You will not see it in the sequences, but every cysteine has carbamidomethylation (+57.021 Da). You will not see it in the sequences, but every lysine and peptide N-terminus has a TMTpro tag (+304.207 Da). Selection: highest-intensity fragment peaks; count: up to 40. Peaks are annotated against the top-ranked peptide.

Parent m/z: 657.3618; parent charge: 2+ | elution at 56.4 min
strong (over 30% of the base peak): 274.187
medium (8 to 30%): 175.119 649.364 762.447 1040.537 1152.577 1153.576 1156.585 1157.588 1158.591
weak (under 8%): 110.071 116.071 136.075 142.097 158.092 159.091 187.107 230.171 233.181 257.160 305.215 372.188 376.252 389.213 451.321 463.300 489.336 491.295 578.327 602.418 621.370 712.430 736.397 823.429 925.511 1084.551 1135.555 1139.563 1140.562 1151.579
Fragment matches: 175.119 is y1, 274.187 is y2, 389.213 is y3, 736.397 is y6, 823.429 is y7, 491.295 is b1, 578.327 is b2, 649.364 is b3, 762.447 is b4, 925.511 is b5, 1040.537 is b6, 158.092 is y1-NH3, 257.160 is y2-NH3, 372.188 is y3-NH3, 463.300 is a1, 621.370 is a3, 136.075 is immonium Y, 159.091 is immonium W, 305.215 is whole tag
Proposed peptides:
1. WSALYDVR [confident]
Theoretical neutral mass: 1312.7100 Da
Bonds covered: 7 of 7
Protein's organism: Homo sapiens
Observed mass: 1312.709 Da
Order not fixed by the main ion series: none

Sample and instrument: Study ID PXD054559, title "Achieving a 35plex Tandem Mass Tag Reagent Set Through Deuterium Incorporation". The specimen is from Homo sapiens. Recorded for this sample: material: cells. Digestion was done with trypsin. The fragmentation method was HCD.